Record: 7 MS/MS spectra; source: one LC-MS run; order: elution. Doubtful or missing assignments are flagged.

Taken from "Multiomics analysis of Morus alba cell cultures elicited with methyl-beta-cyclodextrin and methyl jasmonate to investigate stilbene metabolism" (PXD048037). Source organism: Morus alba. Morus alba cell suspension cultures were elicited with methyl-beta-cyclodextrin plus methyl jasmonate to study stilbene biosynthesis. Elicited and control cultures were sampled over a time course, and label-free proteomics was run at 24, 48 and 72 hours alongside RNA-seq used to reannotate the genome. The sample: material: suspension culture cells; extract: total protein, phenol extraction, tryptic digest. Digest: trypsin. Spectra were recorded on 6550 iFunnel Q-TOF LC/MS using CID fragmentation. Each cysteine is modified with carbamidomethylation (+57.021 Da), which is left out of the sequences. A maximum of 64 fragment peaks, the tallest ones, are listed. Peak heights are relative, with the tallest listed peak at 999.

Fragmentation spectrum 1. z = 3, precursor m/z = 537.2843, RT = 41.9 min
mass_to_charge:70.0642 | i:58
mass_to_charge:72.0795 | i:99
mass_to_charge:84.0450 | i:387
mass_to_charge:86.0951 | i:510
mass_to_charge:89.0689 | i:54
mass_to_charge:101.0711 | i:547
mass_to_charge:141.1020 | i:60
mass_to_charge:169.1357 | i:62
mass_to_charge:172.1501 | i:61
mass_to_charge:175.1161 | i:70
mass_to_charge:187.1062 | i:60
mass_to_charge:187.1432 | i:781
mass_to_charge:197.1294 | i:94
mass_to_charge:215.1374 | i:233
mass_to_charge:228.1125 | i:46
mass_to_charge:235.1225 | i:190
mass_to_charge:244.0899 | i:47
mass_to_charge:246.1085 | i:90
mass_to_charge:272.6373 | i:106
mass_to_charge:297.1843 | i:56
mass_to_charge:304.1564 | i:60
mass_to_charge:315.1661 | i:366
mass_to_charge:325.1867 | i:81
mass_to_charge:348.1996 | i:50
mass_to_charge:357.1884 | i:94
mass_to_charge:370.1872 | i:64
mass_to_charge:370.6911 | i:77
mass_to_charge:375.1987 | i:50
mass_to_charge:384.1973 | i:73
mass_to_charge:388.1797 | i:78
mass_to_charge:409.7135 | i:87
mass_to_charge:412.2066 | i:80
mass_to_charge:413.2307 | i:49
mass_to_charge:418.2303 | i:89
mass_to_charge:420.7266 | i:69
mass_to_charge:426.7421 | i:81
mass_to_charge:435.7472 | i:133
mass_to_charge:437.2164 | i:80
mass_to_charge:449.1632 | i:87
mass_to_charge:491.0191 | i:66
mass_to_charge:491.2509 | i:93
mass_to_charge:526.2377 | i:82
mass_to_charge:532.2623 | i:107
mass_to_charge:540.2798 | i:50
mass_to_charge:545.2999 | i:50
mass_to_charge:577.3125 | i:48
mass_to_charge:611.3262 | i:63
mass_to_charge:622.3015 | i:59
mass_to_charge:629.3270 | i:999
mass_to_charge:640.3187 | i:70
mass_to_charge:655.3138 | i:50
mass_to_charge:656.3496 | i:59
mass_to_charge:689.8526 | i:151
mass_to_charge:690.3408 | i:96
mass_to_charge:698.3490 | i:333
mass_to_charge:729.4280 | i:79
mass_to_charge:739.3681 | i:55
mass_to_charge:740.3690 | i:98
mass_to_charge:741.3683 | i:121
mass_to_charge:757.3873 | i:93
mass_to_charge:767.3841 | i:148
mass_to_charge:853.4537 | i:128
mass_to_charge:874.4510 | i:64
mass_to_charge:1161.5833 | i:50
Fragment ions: no assignments
Likeliest peptide: not identified

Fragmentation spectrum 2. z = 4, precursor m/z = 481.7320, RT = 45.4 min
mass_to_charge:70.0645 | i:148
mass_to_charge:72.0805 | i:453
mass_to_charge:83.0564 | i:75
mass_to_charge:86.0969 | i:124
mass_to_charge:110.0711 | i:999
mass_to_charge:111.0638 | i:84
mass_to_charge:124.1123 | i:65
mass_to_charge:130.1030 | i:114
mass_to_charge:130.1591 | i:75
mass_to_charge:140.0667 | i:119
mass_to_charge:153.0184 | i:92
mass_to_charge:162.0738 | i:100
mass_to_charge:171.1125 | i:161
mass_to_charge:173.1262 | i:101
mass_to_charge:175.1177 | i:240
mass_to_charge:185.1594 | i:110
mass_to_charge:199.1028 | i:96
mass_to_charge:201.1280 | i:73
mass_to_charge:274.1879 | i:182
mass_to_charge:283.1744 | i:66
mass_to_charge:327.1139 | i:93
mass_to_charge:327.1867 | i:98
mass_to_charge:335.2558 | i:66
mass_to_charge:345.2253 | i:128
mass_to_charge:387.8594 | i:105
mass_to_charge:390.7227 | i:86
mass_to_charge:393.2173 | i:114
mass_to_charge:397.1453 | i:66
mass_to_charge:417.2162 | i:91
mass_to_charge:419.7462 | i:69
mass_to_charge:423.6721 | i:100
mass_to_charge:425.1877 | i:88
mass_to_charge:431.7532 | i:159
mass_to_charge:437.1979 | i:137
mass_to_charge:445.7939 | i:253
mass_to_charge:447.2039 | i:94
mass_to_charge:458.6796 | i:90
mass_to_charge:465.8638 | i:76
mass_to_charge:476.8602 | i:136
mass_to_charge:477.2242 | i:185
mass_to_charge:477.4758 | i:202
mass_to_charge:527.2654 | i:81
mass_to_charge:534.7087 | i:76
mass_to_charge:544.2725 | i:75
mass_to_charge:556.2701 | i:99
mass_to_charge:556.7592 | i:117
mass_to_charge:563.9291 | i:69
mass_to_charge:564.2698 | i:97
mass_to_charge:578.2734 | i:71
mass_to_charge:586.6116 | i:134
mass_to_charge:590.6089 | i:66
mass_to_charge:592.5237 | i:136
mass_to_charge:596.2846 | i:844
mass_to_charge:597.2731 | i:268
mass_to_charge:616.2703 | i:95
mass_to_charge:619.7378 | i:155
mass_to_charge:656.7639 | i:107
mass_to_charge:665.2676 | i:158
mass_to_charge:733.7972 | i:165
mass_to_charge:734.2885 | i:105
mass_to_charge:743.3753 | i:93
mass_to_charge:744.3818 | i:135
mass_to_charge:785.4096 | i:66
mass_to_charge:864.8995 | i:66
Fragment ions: no assignments
Likeliest peptide: unidentified

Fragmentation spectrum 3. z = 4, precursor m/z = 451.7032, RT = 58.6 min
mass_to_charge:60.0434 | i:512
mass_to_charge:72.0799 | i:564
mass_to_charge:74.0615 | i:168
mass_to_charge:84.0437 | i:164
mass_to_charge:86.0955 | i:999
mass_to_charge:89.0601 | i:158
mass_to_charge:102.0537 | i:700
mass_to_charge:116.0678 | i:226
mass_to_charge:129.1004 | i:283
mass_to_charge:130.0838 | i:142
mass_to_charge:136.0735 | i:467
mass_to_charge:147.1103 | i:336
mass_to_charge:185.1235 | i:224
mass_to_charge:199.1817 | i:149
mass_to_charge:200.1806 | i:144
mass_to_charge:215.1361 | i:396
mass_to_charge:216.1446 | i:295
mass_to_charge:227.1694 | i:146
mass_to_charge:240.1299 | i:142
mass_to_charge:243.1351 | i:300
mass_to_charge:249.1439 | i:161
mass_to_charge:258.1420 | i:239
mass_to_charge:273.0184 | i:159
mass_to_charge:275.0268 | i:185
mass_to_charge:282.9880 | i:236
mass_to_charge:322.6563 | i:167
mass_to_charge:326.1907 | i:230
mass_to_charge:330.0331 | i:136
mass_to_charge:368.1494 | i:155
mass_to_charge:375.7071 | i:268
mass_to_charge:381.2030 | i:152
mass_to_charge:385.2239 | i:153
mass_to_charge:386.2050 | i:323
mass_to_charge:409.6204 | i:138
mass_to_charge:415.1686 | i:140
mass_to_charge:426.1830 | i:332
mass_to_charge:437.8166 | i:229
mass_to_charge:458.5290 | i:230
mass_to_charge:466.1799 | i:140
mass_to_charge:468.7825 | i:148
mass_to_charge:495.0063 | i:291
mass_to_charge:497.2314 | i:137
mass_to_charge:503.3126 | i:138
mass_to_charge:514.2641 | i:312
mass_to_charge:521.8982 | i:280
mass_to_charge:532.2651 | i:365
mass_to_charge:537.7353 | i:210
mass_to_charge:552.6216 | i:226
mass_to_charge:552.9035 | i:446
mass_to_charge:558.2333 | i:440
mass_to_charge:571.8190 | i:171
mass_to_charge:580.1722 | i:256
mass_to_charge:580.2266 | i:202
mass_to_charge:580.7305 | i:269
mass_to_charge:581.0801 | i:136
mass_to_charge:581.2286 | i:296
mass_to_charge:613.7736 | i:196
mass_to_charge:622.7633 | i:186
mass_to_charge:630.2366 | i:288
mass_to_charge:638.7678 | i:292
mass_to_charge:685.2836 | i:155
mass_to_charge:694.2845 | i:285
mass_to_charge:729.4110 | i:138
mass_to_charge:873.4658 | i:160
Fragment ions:
147.1103  y1
532.2651  y4
873.4658  y7
638.7678  y10^2
243.1351  b2
129.1004  y1-H2O
130.0838  y1-NH3
258.1420  y2-NH3
386.2050  y3-NH3
514.2641  y4-H2O
694.2845  y11-H2O^2
215.1361  a2
60.0434  immonium S
72.0799  immonium V
84.0437  immonium E-H2O
86.0955  immonium L/I
102.0537  immonium E
136.0735  immonium Y
Likeliest peptide: LEGVESYDIDIEQQK plus a calcium ion in place of two protons (+37.947 Da), site not determined
Certainty: 40%
Competing matches: none

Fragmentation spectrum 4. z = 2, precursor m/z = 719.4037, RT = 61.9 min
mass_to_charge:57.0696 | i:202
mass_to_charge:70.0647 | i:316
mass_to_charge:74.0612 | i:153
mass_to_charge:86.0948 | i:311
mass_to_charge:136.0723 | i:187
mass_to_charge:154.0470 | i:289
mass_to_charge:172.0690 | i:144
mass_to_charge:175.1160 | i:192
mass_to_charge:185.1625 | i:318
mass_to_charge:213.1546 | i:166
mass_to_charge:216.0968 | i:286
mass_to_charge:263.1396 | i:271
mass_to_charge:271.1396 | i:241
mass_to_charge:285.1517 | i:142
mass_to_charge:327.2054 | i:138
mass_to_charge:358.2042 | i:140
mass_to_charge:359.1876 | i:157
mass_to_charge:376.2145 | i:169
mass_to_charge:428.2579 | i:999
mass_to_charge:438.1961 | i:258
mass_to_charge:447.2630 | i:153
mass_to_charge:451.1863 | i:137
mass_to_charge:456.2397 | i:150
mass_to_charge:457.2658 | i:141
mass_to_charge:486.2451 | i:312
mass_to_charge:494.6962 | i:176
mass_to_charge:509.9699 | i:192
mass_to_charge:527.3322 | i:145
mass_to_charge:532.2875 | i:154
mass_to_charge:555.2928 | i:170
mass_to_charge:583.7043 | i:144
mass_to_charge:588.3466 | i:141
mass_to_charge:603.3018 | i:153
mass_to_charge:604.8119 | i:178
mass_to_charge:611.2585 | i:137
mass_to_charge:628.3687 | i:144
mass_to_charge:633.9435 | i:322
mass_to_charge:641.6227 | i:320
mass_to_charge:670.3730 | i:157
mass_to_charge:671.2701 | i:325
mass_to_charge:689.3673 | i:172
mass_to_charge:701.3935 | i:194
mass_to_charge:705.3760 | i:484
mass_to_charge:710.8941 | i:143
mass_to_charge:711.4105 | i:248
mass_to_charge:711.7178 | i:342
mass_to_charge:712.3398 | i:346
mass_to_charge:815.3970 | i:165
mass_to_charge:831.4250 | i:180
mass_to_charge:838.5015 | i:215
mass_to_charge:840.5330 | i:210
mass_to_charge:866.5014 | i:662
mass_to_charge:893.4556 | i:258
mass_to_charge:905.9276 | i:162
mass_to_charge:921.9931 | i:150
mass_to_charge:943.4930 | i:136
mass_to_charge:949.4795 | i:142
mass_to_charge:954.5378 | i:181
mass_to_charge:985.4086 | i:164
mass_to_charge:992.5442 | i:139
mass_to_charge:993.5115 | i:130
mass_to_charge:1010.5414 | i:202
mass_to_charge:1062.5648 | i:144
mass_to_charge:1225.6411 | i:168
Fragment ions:
175.1160  y1
527.3322  y5
628.3687  y6
838.5015  y8
1225.6411  y12
213.1546  b2
327.2054  b3
428.2579  b4
1010.5414  b10
604.8119  y12-NH3^2
893.4556  b9-H2O
992.5442  b10-H2O
993.5115  b10-NH3
185.1625  a2
710.8941  parent-NH3^2
70.0647  immonium P
86.0948  immonium L/I
Likeliest peptide: VLNTGS[Formyl]PITVPVGR
Certainty: 40%
Competing matches: VLNTGSPIT[Formyl]VPVGR (confidence 20%)
Same sequence; the site is what is uncertain.

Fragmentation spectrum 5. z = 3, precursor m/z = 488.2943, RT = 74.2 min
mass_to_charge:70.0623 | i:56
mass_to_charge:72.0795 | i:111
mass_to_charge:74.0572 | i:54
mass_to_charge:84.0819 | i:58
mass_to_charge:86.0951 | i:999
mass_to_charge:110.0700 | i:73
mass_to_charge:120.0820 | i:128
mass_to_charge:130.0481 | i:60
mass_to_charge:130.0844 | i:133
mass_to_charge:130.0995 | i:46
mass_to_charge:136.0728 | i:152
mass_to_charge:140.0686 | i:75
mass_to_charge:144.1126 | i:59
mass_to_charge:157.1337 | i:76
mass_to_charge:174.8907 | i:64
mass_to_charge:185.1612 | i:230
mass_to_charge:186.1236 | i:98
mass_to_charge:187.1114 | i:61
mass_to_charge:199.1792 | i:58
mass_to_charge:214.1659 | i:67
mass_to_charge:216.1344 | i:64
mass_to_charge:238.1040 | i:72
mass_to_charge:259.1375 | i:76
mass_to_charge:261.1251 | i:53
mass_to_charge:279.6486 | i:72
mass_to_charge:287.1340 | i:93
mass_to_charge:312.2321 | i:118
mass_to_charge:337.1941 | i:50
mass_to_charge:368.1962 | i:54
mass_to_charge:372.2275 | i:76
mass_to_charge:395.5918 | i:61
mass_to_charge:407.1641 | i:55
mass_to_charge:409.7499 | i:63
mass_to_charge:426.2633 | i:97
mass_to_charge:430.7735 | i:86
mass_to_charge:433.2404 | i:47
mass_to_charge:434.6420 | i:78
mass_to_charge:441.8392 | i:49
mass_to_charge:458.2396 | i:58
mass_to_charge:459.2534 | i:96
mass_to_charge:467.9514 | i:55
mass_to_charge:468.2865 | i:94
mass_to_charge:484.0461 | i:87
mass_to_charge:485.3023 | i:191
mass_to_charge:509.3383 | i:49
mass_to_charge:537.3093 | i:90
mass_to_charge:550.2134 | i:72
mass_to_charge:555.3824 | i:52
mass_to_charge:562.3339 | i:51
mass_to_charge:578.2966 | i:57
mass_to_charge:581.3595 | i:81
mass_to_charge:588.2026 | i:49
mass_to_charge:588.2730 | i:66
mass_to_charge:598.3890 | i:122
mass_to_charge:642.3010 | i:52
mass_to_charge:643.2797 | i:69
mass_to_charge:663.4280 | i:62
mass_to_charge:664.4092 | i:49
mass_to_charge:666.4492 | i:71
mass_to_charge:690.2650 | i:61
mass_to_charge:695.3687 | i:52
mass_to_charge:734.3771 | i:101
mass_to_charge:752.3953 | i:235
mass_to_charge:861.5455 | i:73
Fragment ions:
537.3093  y5
695.3687  y7
752.3953  y8
433.2404  y9^2
259.1375  b2
372.2275  b3
485.3023  b4
598.3890  b5
130.0844  y1-NH3
186.1236  y2-H2O
187.1114  y2-NH3
734.3771  y8-H2O
468.2865  b4-NH3
581.3595  b5-NH3
86.0951  immonium L/I
136.0728  immonium Y
Likeliest peptide: SK[Carbamyl]ILIIGGTGYIGK
Certainty: 70%
Competing matches: [Carbamyl]-SKILIIGGTGYIGK (confidence 15%)
Same sequence; the site is what is uncertain.

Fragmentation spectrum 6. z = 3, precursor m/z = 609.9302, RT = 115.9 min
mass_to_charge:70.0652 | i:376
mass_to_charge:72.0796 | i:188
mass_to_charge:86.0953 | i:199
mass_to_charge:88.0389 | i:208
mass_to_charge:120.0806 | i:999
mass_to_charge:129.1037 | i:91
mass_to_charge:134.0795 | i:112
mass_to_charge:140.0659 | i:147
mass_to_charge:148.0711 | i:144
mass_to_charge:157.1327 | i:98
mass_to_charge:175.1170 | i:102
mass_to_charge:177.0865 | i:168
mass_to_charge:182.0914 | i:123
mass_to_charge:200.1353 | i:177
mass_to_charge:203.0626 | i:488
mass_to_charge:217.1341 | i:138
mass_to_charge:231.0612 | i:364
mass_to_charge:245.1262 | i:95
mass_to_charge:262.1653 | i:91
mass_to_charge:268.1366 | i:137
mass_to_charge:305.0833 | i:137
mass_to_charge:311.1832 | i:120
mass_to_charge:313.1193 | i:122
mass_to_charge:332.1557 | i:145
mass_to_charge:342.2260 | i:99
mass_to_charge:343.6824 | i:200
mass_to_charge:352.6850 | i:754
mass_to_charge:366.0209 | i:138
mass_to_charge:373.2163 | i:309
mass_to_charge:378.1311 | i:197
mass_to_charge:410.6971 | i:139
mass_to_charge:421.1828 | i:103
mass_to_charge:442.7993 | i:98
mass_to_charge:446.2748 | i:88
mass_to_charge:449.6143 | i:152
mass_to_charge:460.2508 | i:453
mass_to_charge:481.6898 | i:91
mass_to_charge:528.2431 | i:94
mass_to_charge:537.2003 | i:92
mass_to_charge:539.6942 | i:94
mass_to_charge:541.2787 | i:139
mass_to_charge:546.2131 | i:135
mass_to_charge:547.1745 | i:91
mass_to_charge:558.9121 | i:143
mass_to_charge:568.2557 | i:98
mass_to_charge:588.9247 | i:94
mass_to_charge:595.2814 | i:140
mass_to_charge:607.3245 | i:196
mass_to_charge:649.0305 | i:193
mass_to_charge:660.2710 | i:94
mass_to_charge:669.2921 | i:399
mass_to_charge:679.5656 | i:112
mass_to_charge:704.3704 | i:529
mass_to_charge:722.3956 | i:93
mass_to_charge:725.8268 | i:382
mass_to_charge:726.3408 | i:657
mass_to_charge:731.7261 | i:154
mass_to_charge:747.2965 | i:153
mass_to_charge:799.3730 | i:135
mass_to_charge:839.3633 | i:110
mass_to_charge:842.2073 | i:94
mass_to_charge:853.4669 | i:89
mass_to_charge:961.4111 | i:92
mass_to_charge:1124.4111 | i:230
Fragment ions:
175.1170  y1
373.2163  y3
460.2508  y4
607.3245  y5
704.3704  y6
352.6850  y6^2
568.2557  y9^2
669.2921  y11^2
725.8268  y12^2
799.3730  y13^2
231.0612  b2
378.1311  b3
1124.4111  b9
343.6824  y6-H2O^2
88.0389  a1
203.0626  a2
217.1341  PF-CO internal
245.1262  PF internal
547.1745  DFFD[Cation:Na] internal
70.0652  immonium P
86.0953  immonium L/I
120.0806  immonium F
Likeliest peptide: DDFLSDFFDPFSPTR with a sodium ion in place of a proton (+21.982 Da); the site is not settled
Certainty: 90%
Competing matches: none

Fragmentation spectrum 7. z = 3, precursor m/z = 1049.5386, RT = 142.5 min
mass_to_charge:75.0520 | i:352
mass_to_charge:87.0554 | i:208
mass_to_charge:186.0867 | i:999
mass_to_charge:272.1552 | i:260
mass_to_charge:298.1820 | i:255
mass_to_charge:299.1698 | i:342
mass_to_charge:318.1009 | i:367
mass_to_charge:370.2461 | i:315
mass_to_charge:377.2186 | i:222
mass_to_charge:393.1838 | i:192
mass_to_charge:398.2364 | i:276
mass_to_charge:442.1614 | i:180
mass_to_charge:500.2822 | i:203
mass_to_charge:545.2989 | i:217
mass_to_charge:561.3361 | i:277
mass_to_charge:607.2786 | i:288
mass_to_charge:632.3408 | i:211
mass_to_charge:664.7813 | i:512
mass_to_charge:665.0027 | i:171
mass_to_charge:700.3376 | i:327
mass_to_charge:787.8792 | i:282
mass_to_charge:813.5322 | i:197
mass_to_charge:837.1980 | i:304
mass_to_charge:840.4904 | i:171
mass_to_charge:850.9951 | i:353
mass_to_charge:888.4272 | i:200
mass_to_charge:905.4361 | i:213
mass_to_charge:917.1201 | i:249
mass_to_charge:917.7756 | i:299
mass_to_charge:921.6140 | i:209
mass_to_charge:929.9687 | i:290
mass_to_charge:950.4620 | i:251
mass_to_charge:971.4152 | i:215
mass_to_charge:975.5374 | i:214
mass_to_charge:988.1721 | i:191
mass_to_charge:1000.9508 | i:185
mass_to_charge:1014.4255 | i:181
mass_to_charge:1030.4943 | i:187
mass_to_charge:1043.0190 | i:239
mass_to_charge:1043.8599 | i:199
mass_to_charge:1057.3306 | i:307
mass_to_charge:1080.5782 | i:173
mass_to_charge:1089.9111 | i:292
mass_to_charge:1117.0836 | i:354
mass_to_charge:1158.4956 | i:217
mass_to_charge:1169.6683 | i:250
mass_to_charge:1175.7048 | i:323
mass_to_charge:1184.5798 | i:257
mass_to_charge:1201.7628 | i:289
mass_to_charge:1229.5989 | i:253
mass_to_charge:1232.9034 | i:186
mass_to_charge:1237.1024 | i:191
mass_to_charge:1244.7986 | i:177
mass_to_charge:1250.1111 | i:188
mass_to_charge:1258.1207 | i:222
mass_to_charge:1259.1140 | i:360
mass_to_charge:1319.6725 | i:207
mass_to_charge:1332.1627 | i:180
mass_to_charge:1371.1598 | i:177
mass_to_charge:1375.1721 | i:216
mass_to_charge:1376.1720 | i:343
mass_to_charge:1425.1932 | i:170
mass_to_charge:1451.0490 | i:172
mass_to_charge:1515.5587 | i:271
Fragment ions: no assignments
Likeliest peptide: no reliable match